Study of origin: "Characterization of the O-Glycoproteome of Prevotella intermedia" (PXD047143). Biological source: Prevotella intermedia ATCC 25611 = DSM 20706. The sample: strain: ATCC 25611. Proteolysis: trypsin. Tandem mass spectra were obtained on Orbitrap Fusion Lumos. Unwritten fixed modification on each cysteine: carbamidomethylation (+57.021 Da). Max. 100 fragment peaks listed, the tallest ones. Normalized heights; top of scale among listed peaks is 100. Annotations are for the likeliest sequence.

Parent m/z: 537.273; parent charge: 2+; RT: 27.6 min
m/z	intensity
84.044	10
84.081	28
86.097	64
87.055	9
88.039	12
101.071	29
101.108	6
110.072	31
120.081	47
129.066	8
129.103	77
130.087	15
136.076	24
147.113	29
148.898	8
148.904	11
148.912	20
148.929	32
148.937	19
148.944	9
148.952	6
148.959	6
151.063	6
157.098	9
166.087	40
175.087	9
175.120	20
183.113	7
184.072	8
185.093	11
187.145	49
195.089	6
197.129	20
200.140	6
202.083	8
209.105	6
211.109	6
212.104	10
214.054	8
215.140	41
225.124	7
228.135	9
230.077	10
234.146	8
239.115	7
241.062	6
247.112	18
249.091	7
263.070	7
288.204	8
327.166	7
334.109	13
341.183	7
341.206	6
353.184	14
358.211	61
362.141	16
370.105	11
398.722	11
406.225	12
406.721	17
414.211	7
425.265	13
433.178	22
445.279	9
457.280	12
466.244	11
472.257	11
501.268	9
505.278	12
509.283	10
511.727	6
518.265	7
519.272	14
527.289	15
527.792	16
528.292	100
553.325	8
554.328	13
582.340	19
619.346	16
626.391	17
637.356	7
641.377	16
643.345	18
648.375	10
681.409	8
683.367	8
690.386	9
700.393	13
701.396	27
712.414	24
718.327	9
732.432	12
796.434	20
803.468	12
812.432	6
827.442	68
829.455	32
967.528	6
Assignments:
84.044  immonium Q-NH3
86.097  immonium L/I
88.039  immonium D
101.071  immonium Q
175.120  y1
183.113  b2-CH4SO
247.112  b2
334.109  M[Oxidation]DA internal
362.141  b3
414.211  y3-NH3
433.178  b4
505.278  precursor-CH4SO++
528.292  y4
641.377  y5
712.414  y6
827.442  y7
Likeliest peptide: VM[Oxidation]DAIPQQR (0.99)
Mods: oxidation on M2
Elemental formula: C44H76N14O15S
Explained intensity: 26%
Backbone bonds with an ion: 5 of 8
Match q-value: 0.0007
Another precursor seems to contribute: EIQFQHLR (2+, m/z 535.79): y2 288.204, y3 425.265, b4 518.265, y4 553.325, y5 700.393